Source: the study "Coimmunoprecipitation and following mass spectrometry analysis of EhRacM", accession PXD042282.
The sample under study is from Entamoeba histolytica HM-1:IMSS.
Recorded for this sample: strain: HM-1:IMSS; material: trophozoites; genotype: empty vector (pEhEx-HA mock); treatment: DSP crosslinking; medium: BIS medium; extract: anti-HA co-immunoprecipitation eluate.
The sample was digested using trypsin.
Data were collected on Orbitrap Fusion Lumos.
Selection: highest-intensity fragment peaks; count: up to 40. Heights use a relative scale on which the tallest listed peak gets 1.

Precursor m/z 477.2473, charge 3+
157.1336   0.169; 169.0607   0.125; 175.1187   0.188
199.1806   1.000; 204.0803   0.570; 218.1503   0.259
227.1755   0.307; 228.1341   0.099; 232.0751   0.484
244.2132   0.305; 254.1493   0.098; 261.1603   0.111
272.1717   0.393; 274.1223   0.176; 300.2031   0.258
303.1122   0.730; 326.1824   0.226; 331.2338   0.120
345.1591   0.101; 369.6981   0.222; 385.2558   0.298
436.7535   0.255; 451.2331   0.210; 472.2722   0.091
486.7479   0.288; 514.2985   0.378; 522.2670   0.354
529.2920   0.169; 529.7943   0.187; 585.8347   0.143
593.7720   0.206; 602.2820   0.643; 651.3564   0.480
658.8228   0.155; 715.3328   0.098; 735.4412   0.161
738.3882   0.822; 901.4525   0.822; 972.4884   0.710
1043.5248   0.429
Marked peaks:
y1	175.1187
a2	199.1806
internal-C(cam)A-CO	204.0803
b2	227.1755
internal-C(cam)A	232.0751
y2	272.1717
internal-LC(cam)	274.1223
internal-C(cam)AA	303.1122
y5^2	326.1824
internal-LC(cam)A	345.1591
y6^2	369.6981
y3	385.2558
y7^2	451.2331
y8^2	486.7479
y4	514.2985
y9^2	522.2670
y10-NH3^2	593.7720
y10^2	602.2820
y5	651.3564
y11^2	658.8228
y6	738.3882
y7	901.4525
y8	972.4884
y9	1043.5248
Match: ILC(cam)AAYSHELPR - 0.99
Molecular formula: C63H100N18O18S | Calculated monoisotopic mass: 1428.7184 Da | Intensity explained: 79% | Cleavages seen: 11 of 11 | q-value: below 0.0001 | Precursor neutral mass: 1428.720 Da | Order not fixed by the main ion series: none